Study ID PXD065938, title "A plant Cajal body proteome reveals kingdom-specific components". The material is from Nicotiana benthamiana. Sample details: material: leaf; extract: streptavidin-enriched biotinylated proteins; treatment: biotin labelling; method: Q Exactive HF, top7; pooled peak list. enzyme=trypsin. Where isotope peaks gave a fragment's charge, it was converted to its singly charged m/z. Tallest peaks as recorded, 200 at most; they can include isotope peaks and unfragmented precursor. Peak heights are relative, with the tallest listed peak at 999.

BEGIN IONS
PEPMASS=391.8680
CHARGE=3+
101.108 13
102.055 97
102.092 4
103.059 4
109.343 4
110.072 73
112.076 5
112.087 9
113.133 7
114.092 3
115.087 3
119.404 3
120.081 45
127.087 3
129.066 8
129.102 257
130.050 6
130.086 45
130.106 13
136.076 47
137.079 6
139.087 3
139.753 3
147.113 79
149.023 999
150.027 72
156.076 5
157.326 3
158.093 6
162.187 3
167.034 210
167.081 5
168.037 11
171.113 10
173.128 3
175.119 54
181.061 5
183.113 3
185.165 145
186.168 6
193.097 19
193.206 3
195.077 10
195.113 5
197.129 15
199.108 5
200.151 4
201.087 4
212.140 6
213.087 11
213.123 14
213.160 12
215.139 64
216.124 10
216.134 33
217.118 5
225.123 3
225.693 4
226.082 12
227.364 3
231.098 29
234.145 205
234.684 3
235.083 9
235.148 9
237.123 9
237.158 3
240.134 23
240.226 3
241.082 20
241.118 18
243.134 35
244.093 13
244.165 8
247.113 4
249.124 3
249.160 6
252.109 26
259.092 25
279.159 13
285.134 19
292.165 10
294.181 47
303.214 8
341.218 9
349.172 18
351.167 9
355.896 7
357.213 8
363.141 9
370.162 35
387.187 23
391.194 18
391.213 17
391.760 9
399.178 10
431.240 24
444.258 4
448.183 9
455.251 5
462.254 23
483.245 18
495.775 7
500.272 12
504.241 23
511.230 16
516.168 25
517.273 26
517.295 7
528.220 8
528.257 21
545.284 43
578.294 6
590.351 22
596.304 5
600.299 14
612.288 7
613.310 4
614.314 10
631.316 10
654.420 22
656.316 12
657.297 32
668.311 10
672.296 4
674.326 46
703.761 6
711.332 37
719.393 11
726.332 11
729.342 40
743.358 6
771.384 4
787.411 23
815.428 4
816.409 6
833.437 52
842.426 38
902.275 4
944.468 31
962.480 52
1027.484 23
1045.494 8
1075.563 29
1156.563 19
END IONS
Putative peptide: KEEIENHFK
Chance of being right: 0.99
Modified residues: none
Chemical formula: C52H80N14O17
Precursor error: -0.4 ppm
Explained intensity: 26%
Neutral mass: 1172.582 Da
Ions assigned: [(101.11, "a1+"), (102.06, "immonium E"), (103.06, "immonium E M+1"), (110.07, "immonium H"), (120.08, "immonium F"), (129.10, "y1-H2O+"), (130.09, "y1-NH3+"), (130.11, "y1-H2O+ M+1"), (147.11, "y1+"), (216.12, "y3++"), (240.13, "b2-H2O+"), (241.12, "b2-NH3+"), (294.18, "y2+"), (349.17, "y8+++"), (370.16, "b3-NH3+"), (387.19, "b3+"), (431.24, "y3+"), (483.25, "b4-NH3+"), (500.27, "b4+"), (528.26, "y4-NH3+"), (545.28, "y4+"), (612.29, "b5-NH3+"), (656.32, "y5-H2O+"), (657.30, "y5-NH3+"), (674.33, "y5+"), (726.33, "b6-NH3+"), (743.36, "b6+"), (787.41, "y6+"), (1027.48, "b8+"), (1045.49, "y8+")]